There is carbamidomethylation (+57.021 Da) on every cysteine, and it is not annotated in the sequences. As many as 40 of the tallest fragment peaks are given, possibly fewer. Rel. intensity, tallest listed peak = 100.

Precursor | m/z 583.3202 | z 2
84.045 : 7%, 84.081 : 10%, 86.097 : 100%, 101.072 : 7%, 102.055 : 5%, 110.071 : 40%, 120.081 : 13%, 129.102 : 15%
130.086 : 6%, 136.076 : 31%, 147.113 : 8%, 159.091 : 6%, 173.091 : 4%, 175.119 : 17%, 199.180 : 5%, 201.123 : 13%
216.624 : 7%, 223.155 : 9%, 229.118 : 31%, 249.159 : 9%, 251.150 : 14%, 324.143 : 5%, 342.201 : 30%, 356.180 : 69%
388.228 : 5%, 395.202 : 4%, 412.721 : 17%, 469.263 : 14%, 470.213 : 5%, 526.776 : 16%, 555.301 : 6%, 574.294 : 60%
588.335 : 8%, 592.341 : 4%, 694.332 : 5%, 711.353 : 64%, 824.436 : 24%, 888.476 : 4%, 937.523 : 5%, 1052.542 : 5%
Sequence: IDILHGENVR
How sure: almost certain
Elemental formula: C50H84N16O16 | Theoretical neutral mass: 1164.6251 Da | Error: +0.6 ppm | Intensity explained: 78% | Backbone bonds with an ion: 7 of 9 | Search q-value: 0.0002 | Neutral mass: 1164.626 Da
Fragment matches: immonium E-H2O (84.045) | immonium L/I (86.097) | immonium E (102.055) | immonium H (110.071) | y1 (175.119) | a2 (201.123) | internal-LH-CO (223.155) | b2 (229.118) | internal-LH (251.150) | b3 (342.201) | y6(2+) (356.180) | y3 (388.228) | y7(2+) (412.721) | y8(2+) (469.263) | y9(2+) (526.776) | y5 (574.294) | b5 (592.341) | y6-NH3 (694.332) | y6 (711.353) | y7 (824.436) | y8 (937.523) | y9 (1052.542)

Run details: The enzyme used for digestion was trypsin. Acquisition: HCD on Q Exactive HF-X.